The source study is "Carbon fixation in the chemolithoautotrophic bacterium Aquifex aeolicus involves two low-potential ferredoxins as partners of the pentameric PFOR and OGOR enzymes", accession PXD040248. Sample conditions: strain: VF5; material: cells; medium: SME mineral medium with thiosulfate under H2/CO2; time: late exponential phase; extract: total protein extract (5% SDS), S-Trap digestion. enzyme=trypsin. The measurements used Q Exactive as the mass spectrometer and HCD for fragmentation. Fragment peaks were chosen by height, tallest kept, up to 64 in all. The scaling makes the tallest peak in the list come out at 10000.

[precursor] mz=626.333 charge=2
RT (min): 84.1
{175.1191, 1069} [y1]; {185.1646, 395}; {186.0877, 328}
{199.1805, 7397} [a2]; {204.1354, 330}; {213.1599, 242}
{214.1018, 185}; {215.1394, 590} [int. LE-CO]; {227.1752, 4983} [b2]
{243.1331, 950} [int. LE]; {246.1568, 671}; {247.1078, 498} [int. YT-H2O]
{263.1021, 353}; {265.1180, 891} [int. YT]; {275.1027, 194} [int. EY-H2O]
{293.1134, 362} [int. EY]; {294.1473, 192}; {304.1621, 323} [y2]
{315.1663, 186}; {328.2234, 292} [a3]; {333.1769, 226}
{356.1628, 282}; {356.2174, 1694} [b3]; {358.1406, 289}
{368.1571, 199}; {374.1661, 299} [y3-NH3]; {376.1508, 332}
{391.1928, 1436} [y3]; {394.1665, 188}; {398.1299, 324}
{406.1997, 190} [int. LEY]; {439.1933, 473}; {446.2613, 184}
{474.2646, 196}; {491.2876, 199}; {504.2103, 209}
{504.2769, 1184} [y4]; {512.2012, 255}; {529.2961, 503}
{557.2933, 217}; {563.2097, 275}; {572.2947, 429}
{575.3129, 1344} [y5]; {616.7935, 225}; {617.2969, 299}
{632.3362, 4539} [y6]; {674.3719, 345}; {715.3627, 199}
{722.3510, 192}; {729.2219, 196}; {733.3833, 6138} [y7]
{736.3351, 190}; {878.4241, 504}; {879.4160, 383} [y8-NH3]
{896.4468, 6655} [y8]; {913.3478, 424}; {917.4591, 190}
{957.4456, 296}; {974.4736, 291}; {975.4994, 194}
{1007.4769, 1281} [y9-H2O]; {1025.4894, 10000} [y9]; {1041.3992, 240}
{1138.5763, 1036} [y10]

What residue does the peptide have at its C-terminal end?
Arginine, i.e. R.

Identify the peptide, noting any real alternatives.
1) LLEYTGAISER: 99%